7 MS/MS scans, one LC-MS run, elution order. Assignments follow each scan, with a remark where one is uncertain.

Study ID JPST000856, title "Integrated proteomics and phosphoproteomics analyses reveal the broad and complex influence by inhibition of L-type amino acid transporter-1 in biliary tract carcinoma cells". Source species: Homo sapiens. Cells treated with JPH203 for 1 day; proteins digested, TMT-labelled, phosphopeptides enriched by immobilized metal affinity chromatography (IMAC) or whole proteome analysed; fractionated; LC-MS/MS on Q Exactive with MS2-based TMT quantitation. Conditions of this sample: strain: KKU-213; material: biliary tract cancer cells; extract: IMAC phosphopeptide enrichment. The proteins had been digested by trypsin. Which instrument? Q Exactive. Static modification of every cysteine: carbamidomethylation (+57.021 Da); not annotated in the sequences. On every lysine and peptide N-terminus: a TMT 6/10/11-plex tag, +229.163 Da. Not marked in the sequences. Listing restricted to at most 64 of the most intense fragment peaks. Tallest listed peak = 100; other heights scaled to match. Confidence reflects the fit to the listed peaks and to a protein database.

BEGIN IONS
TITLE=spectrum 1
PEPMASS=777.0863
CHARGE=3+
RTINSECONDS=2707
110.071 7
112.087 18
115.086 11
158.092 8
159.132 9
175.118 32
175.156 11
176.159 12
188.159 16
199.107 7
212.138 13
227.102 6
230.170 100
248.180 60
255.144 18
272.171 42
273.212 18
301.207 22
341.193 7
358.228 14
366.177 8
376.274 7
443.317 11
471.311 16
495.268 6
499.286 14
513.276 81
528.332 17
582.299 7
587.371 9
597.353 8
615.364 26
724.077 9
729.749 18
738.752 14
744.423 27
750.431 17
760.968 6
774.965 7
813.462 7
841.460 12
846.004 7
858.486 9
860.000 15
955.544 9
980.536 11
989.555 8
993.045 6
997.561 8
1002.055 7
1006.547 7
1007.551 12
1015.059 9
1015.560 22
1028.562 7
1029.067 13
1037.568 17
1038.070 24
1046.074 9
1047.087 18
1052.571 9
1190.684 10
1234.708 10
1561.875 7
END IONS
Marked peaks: 112.087 -> imm R-NH3 | 158.092 -> y1-NH3 | 175.118 -> y1 | 199.107 -> internal PE-CO | 227.102 -> internal PE | 230.170 -> intact tag | 255.144 -> y2-NH3 | 272.171 -> y2 | 273.212 -> a1 | 301.207 -> b1 | 341.193 -> y3-H2O | 358.228 -> b2 | 443.317 -> a3 | 471.311 -> b3 | 495.268 -> y5-H2O | 499.286 -> b8(2+) | 513.276 -> y5 | 528.332 -> b4 | 582.299 -> y6-H3PO4 | 587.371 -> a5 | 597.353 -> b5-H2O | 615.364 -> b5 | 744.423 -> prec-H3PO4(3+) | 774.965 -> b11(2+) | 813.462 -> a7 | 841.460 -> b7 | 860.000 -> b13-H3PO4(2+) | 980.536 -> b8-NH3 | 997.561 -> b8 | 1234.708 -> y10-H3PO4
Match: AGLGSPERPPKTS[Phospho]PGSPR (95%)
Molecular formula: C92[13C]8H168N27[15N]2O32P | Error: +0.6 ppm | Share of listed intensity explained: 58%

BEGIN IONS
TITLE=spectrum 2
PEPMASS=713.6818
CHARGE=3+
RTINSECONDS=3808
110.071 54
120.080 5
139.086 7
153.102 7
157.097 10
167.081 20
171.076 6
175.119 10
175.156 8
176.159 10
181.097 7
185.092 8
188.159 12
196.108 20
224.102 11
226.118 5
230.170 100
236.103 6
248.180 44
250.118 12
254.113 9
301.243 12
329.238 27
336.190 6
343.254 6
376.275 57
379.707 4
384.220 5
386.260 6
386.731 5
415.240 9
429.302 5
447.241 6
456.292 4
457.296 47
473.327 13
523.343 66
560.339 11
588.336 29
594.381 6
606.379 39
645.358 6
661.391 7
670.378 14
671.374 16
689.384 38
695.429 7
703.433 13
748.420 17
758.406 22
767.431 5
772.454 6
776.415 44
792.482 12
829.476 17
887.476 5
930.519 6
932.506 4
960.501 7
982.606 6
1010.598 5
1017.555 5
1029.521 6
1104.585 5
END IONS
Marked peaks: 120.080 -> imm F | 157.097 -> internal SP-CO | 167.081 -> internal SP-H2O | 185.092 -> internal SP | 230.170 -> intact tag | 301.243 -> a1 | 329.238 -> b1 | 376.275 -> y1 | 384.220 -> y4(2+) | 429.302 -> a2 | 447.241 -> y6-H3PO4(2+) | 457.296 -> b2 | 523.343 -> y2 | 560.339 -> a3 | 588.336 -> b3 | 606.379 -> y3-CH4SO | 661.391 -> a4 | 670.378 -> y3 | 671.374 -> b4-H2O | 689.384 -> b4 | 703.433 -> y4-CH4SO | 748.420 -> a5 | 758.406 -> b5-H2O | 767.431 -> y4 | 776.415 -> b5 | 932.506 -> a7 | 960.501 -> b7 | 1029.521 -> b8-H2O
Match: VQMTSPSSTGS[Phospho]PM[Oxidation]FK (90%)
Molecular formula: C83[13C]8H150N19[15N]2O31PS2 | Error: +1.9 ppm | Share of listed intensity explained: 64%

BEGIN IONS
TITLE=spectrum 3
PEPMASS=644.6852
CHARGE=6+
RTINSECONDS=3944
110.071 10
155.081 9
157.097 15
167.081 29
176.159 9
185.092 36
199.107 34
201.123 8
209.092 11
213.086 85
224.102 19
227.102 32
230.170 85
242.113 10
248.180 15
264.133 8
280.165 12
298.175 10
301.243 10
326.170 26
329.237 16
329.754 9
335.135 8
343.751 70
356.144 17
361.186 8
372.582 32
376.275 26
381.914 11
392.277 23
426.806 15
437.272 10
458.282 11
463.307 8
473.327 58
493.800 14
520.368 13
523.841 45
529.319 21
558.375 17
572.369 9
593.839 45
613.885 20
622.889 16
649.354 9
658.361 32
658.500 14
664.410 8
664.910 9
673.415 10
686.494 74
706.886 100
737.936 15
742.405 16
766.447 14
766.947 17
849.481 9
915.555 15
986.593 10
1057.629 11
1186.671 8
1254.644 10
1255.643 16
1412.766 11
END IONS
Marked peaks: 155.081 -> internal GP | 157.097 -> internal PS-CO | 167.081 -> internal PS-H2O | 185.092 -> internal PS | 199.107 -> internal PT | 201.123 -> internal SL | 209.092 -> internal PE-H2O | 213.086 -> internal PD | 224.102 -> internal GPS-H2O | 227.102 -> internal PE | 230.170 -> intact tag | 242.113 -> internal GPS | 280.165 -> internal PSL-H2O | 298.175 -> internal PSL | 301.243 -> a1 | 326.170 -> internal PDL | 329.237 -> b1 | 343.751 -> b2(2+) | 356.144 -> internal PEE | 376.275 -> y1 | 392.277 -> b3(2+) | 458.282 -> y6(2+) | 473.327 -> y2 | 493.800 -> y7(2+) | 523.841 -> b6-H3PO4(2+) | 529.319 -> y8(2+) | 572.369 -> b7-H3PO4(2+) | 593.839 -> y9(2+) | 622.889 -> b8-H3PO4(2+) | 649.354 -> y10-H2O(2+) | 658.361 -> y10(2+) | 658.500 -> a2 | 673.415 -> b9-H3PO4(2+) | 686.494 -> b2 | 706.886 -> y11(2+) | 737.936 -> b10-H3PO4(2+) | 742.405 -> y12(2+) | 766.447 -> b11-H3PO4(2+) | 766.947 -> b11-H3PO4(2+) iso1 | 915.555 -> y6 | 986.593 -> y7 | 1057.629 -> y8 | 1186.671 -> y9 | 1412.766 -> y11
Match: VKPPPS[Phospho]PTTEGPSLQPDLAPEEAAGTQRPK (98%)
Molecular formula: C159[13C]12H280N40[15N]3O55P | Error: +4.9 ppm | Share of listed intensity explained: 82%

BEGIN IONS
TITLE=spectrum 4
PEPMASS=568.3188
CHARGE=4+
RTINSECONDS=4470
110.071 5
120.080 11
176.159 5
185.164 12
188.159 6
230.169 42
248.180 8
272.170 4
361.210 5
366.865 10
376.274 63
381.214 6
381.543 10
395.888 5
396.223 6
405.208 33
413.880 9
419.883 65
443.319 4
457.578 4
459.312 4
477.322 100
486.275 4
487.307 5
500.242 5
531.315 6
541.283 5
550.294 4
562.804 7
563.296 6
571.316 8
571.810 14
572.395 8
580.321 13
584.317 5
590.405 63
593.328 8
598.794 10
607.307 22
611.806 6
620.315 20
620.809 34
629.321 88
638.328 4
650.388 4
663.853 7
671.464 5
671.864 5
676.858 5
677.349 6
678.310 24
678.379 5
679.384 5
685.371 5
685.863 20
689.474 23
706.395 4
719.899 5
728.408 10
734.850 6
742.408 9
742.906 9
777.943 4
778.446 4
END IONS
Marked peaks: 230.169 -> intact tag | 376.274 -> y1 | 459.312 -> y2-H2O | 477.322 -> y2 | 500.242 -> internal DRLD | 571.810 -> b8-H3PO4(2+) | 572.395 -> y3-H2O | 590.405 -> y3 | 629.321 -> b9-H3PO4(2+) | 671.464 -> y4-H2O | 678.310 -> b9(2+) | 685.863 -> b10-H3PO4(2+) | 689.474 -> y4 | 734.850 -> b10(2+) | 742.408 -> b11-H3PO4(2+) | 742.906 -> b11-H3PO4(2+) iso1
Match: S[Phospho]TSRDRLDDIIVLTK (55%) / ST[Phospho]SRDRLDDIIVLTK (20%) / STS[Phospho]RDRLDDIIVLTK (20%)
The fragments leave the site open.

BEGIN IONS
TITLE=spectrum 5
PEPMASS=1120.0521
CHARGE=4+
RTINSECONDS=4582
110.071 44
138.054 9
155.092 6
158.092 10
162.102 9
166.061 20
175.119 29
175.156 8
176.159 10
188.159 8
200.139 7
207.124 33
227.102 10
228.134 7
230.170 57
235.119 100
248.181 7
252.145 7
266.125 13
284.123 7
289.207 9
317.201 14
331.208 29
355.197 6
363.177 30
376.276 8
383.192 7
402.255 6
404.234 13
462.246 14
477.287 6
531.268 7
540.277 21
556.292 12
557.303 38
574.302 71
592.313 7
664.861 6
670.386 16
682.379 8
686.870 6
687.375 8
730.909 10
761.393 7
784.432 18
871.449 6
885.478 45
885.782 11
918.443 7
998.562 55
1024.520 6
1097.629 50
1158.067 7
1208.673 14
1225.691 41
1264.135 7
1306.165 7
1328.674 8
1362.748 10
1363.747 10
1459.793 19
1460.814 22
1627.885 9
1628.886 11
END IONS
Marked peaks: 110.071 -> imm H | 158.092 -> y1-NH3 | 175.119 -> y1 | 200.139 -> internal QV-CO | 207.124 -> internal PH-CO | 227.102 -> internal PE | 228.134 -> internal QV | 230.170 -> intact tag | 235.119 -> internal PH | 266.125 -> internal HQ | 284.123 -> internal PEG | 289.207 -> a1 | 317.201 -> b1 | 331.208 -> y3 | 363.177 -> internal PHQ | 383.192 -> internal PEGV | 404.234 -> b2 | 462.246 -> internal PHQV | 477.287 -> a3 | 531.268 -> internal PAPHQ | 540.277 -> y5-NH3 | 557.303 -> y5 | 574.302 -> b4-H3PO4 | 670.386 -> y6 | 784.432 -> y7 | 885.478 -> y8 | 998.562 -> y9 | 1097.629 -> y10 | 1225.691 -> y11 | 1362.748 -> y12 | 1363.747 -> y12 iso1 | 1459.793 -> y13 | 1627.885 -> y15 | 1628.886 -> y15 iso1
Match: SSTS[Phospho]PCGTSKS[Phospho]PNREWEVLQPAPHQVITNLPEGVR (25%) / SSTSPCGT[Phospho]SKS[Phospho]PNREWEVLQPAPHQVITNLPEGVR (15%) / SSTSPCGTS[Phospho]KS[Phospho]PNREWEVLQPAPHQVITNLPEGVR (15%) / SSTS[Phospho]PCGTS[Phospho]KSPNREWEVLQPAPHQVITNLPEGVR (10%)
The fragments leave the site open.

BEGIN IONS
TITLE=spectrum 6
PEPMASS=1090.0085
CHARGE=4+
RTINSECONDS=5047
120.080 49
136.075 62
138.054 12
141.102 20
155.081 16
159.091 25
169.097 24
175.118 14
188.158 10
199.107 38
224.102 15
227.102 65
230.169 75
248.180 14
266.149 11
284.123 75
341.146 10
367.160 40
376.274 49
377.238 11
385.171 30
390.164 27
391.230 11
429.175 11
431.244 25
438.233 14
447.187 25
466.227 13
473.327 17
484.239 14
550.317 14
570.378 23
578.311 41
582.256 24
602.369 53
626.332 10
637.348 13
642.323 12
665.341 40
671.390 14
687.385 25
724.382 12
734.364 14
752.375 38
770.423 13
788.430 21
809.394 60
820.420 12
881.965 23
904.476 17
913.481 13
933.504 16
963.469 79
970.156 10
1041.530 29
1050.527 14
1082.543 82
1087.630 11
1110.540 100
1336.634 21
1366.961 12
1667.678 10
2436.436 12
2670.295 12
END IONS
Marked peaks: 120.080 -> imm F | 136.075 -> imm Y | 141.102 -> internal PA-CO | 155.081 -> internal GP | 159.091 -> imm W | 169.097 -> internal PA | 199.107 -> internal PT | 227.102 -> internal PE | 230.169 -> intact tag | 284.123 -> internal PAD | 376.274 -> y1 | 385.171 -> internal PADT | 390.164 -> internal PEY | 431.244 -> b2 | 447.187 -> internal PEYG | 484.239 -> y6(2+) | 550.317 -> a3 | 578.311 -> b3 | 602.369 -> y3 | 637.348 -> a4 | 665.341 -> b4 | 671.390 -> y4-H3PO4 | 724.382 -> a5 | 734.364 -> b5-H2O | 752.375 -> b5 | 809.394 -> b6 | 963.469 -> b8 | 1082.543 -> a9 | 1110.540 -> b9 | 1336.634 -> b11
Match: SNFSSGPGFPEYGYPADTVWPAM[Oxidation]EQVSSRPTS[Phospho]PEK (85%)
Molecular formula: C186[13C]8H285N44[15N]2O64PS | Error: -1.8 ppm | Share of listed intensity explained: 70%

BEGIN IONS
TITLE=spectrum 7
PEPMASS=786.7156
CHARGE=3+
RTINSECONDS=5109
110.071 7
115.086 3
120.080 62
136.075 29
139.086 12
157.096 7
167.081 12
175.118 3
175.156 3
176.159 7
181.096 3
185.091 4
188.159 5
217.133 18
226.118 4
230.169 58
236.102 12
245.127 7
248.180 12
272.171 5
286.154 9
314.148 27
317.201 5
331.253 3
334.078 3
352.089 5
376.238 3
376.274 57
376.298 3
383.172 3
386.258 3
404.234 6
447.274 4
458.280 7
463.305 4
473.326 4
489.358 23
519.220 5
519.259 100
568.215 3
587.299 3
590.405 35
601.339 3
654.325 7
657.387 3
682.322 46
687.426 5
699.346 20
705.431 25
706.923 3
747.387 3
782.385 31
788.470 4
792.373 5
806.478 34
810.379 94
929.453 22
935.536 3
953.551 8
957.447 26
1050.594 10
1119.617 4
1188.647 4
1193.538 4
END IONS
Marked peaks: 120.080 -> imm F | 136.075 -> imm Y | 157.096 -> internal PS-CO | 167.081 -> internal PS-H2O | 185.091 -> internal PS | 217.133 -> internal FP-CO | 230.169 -> intact tag | 245.127 -> internal FP | 317.201 -> b1 | 334.078 -> internal PSS[Phospho]-H2O | 352.089 -> internal PSS[Phospho] | 376.238 -> a2 | 376.274 -> y1 | 404.234 -> b2 | 489.358 -> y2 | 519.259 -> b3 | 590.405 -> y3 | 654.325 -> a4 | 682.322 -> b4 | 687.426 -> y4-H2O | 705.431 -> y4 | 782.385 -> a5 | 788.470 -> y5-H2O | 792.373 -> b5-H2O | 806.478 -> y5 | 810.379 -> b5 | 929.453 -> a6 | 935.536 -> y6-H2O | 953.551 -> y6 | 957.447 -> b6 | 1050.594 -> y7 | 1119.617 -> y8-H3PO4
Match: SSDYQFPSS[Phospho]PFTDTLK (85%) / SSDYQFPS[Phospho]SPFTDTLK (15%)
The fragments leave the site open.
Molecular formula: C98[13C]8H159N20[15N]2O36P | Error: +0.7 ppm | Share of listed intensity explained: 80%